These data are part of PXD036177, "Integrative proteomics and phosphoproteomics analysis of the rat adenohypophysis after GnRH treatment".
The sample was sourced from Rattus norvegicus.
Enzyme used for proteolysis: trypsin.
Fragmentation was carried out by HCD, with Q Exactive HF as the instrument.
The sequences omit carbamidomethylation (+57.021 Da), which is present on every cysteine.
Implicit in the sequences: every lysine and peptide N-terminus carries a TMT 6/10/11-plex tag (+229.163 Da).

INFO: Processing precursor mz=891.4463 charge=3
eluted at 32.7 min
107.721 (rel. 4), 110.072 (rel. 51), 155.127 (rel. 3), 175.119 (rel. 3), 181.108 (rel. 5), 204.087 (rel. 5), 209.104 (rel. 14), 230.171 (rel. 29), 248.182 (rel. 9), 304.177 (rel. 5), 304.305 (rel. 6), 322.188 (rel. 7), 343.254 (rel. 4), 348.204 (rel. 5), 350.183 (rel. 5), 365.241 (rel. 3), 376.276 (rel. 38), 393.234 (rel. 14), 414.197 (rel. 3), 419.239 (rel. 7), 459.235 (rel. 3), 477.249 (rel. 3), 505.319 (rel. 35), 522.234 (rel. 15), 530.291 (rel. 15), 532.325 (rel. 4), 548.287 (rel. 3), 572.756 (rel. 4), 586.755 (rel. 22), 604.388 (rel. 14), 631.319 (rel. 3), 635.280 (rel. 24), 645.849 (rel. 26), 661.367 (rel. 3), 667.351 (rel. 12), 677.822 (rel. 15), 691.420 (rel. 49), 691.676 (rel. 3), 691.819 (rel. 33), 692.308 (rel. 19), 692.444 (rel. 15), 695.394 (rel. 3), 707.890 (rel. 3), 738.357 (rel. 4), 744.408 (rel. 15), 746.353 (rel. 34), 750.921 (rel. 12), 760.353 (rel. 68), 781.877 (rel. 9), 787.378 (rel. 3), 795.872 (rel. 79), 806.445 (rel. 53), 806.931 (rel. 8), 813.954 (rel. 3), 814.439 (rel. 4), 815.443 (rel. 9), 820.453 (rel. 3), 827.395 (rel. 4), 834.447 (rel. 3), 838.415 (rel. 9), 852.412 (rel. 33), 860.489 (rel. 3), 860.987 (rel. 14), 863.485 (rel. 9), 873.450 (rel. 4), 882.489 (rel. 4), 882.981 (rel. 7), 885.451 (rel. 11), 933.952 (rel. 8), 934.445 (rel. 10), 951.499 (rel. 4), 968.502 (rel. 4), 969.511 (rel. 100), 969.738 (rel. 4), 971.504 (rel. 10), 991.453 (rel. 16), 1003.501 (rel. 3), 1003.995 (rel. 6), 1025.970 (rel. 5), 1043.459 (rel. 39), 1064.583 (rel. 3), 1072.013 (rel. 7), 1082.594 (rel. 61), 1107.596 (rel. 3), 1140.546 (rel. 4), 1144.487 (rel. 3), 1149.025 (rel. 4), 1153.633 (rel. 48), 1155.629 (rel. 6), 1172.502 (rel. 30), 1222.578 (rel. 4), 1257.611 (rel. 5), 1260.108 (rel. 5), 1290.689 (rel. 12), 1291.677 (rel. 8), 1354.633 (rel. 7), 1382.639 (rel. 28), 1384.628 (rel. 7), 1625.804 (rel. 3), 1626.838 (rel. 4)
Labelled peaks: 376.276 [y1], 505.319 [y2], 604.388 [y3], 691.420 [y4], 806.445 [y5], 969.511 [y6], 1082.594 [y7], 1153.633 [y8], 1290.689 [y9], 645.849 [y9^2], 750.921 [y11^2], 815.443 [y12^2], 1003.501 [y15^2], 1072.013 [y16^2], 1140.546 [y17^2], 393.234 [b1], 530.291 [b2], 667.351 [b3], 414.197 [b4^2], 1043.459 [b6], 522.234 [b6^2], 1172.502 [b7], 586.755 [b7^2], 635.280 [b8^2], 1382.639 [b9], 691.819 [b9^2], 760.353 [b10^2], 795.872 [b11^2], 852.412 [b12^2], 933.952 [b13^2], 991.453 [b14^2], 1149.025 [b17^2], 951.499 [y6-18], 1064.583 [y7-18], 806.931 [y12-17^2], 1025.970 [b15-18^2], 365.241 [a1], 885.451 [prec-18^3], 181.108 [internal HA-28], 209.104 [internal HA], 322.188 [internal LHA], 348.204 [internal PLH], 419.239 [internal PLHA], 477.249 [internal EPLH], 532.325 [internal PLHAI], 110.072 [immonium H], 230.171 [tag ion], 934.445 [b13^2 13C], 1003.995 [y15^2 13C]
Sequence: YHHCTDEPLHAIYDSVEK (99%)
PTMs: only the fixed ones
Formula: C113[13C]8H180N28[15N]2O36S
Backbone bonds with an ion: 16 of 17
Precursor neutral mass: 2671.317 Da